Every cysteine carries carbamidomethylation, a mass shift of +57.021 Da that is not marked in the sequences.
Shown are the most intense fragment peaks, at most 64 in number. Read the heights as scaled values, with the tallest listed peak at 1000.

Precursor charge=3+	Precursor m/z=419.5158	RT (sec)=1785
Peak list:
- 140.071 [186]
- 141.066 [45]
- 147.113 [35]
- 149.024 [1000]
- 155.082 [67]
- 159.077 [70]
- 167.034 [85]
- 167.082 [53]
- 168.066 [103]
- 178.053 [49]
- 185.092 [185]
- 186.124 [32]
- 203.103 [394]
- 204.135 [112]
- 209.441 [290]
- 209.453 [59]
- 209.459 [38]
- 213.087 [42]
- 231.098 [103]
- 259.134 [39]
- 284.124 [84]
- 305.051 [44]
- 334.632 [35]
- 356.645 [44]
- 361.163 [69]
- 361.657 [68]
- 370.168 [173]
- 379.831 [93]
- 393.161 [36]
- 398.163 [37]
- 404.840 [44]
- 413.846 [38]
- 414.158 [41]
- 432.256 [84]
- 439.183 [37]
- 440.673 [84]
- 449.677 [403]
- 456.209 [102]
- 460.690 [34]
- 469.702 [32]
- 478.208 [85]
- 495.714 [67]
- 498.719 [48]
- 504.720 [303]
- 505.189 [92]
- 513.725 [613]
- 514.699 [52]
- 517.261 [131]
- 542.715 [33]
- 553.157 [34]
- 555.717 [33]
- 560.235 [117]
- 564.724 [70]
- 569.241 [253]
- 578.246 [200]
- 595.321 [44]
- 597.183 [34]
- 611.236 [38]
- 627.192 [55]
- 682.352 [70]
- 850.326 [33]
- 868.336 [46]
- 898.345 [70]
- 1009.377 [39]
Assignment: TEASEALPSEGK plus a calcium ion in place of two protons (+37.947 Da), site not determined
Certainty: very likely
Competing matches: none close
Taxon: Mus musculus
Precursor neutral mass: 1255.526 Da
Explained peaks: 147.113 y(1), 186.124 y(2)-H2O, 203.103 a(2), 204.135 y(2), 213.087 b(2)-H2O, 231.098 b(2), 259.134 y(5)^2, 284.124 b(3)-H2O, 478.208 y(9)^2, 504.720 y(10)-H2O^2, 513.725 y(10)^2, 517.261 y(5), 569.241 y(11)-H2O^2, 578.246 y(11)^2, 627.192 b(6)

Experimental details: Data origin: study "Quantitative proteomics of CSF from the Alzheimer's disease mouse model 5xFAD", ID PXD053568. Material from Mus musculus was analysed. The study tests how amyloid pathology in the 5xFAD Alzheimer's disease mouse model changes the cerebrospinal fluid proteome, using an improved CSF collection method. CSF from 7-month-old 5xFAD mice and wild-type littermates (n = 5 each) was analysed by label-free LC-MS/MS with both data-dependent and data-independent acquisition. Recorded for this sample: material: cerebrospinal fluid. The peptides result from digestion with trypsin. Spectra from Q Exactive HF, fragmentation method HCD.